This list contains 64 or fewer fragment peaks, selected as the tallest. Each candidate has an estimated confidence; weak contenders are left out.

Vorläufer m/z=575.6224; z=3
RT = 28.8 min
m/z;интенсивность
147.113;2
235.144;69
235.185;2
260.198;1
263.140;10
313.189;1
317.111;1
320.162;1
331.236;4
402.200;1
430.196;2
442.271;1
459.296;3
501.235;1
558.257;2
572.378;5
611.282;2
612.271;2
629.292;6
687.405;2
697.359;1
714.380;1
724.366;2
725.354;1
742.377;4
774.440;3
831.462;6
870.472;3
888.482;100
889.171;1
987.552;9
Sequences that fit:
1. TTEVINYWQEEGKK (0.60)
Observed mass: 1723.845 Da
Ion assignments:
147.113	y1
697.359	y11 2+

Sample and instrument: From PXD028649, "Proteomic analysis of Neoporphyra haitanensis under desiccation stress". Material from Pyropia haitanensis was analysed. Sample details: material: thalli; treatment: desiccation to 5% relative water content. The proteins were cleaved with trypsin. Which instrument and fragmentation? Orbitrap Fusion Lumos and HCD.